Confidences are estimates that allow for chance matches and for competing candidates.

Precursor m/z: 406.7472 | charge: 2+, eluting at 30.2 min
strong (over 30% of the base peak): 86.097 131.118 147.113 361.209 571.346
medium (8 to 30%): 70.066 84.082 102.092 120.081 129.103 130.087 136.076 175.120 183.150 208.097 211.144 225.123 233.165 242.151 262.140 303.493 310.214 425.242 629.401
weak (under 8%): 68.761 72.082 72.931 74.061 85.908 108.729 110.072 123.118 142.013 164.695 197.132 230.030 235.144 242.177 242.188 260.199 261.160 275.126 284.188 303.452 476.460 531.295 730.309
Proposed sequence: LQPIVDK - strong, 90%
Mods: none
Chemical formula: C37H65N9O11
Calculated monoisotopic mass: 811.4804 Da
Mass error: -0.6 ppm
Share of listed intensity explained: 60%
Bonds covered: 4 of 6
Source protein: Eukaryotic translation initiation factor 4G1, isoform B (eIF4G1, A8DZ29)
Residues: 1112-1118
Protein's organism: Drosophila melanogaster
Precursor neutral mass: 811.480 Da
Stretches of unproven order: L1-Q2, P3-I4
Fragment matches: 70.066 (Imm-P); 72.082 (Imm-V); 84.082 (Imm-K-NH3); 86.097 (Imm-L/I); 129.103 (y1-H2O); 130.087 (y1-NH3); 147.113 (y1); 183.150 (internal PI-CO); 211.144 (internal PI); 225.123 (b2-NH3); 242.151 (b2); 262.140 (y2); 310.214 (internal PIV); 361.209 (y3); 425.242 (internal PIVD); 571.346 (y5)

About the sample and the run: The sample was sourced from Drosophila melanogaster. The study examines how synthetic foldamers that mimic double-stranded DNA affect the chromatin-bound proteome, with a focus on interference with the origin recognition complex. Drosophila cells were grown with 10 µM foldamer or without foldamer for 48 h, then separated into subcellular fractions for proteomic comparison. Cells were separated with a subcellular protein fractionation kit with an adapted MNase step, then digested by iST with SP3. Peptides were run on nanoLC C18 with a 50-min gradient and DDA on a Q Exactive HF or Orbitrap Exploris 480. The sample: material: cultured cells; medium: Schneider's Drosophila medium; time: 48 h. Enzyme used for proteolysis: trypsin. Note that the data were acquired on Q Exactive HF with HCD fragmentation.